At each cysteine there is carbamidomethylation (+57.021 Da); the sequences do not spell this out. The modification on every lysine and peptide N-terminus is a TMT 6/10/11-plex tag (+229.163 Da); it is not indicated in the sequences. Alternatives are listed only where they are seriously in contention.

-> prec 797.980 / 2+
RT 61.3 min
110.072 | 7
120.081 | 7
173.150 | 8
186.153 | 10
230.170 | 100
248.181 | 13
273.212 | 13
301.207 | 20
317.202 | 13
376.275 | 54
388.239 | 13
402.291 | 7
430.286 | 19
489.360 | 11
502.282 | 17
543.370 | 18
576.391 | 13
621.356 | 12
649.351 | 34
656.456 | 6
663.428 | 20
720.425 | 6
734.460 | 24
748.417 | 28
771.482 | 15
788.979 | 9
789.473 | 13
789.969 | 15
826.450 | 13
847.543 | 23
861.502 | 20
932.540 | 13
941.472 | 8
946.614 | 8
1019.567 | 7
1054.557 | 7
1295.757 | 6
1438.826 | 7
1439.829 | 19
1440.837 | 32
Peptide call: ASNFVLASSIK
ID confidence: almost certain, 99%
Modifications: only the fixed ones; Molecular formula: C67[13C]8H125N15[15N]2O20; Neutral mass: 1593.945 Da; Residues the ladder does not order: none
Ion assignments: 120.081 [immonium F], 230.170 [intact tag], 273.212 [a1], 301.207 [b1], 376.275 [y1], 388.239 [b2], 489.360 [y2], 502.282 [b3], 576.391 [y3], 621.356 [a4], 649.351 [b4], 663.428 [y4], 720.425 [a5], 734.460 [y5], 748.417 [b5], 788.979 [p-H2O++], 789.473 [p-NH3++], 789.969 [p-NH3++ iso1], 847.543 [y6], 861.502 [b6], 932.540 [b7], 946.614 [y7], 1019.567 [b8]
Looks chimeric with: SIIIDYTGEK, charge 2, m/z 798.96; its peaks: 430.286 [b2], 543.370 [b3], 656.456 [b4], 771.482 [b5], 826.450 [y5], 941.472 [y6], 1054.557 [y7]

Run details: The peptides come from proteins digested with trypsin. Instrument = Q Exactive; fragmentation = HCD.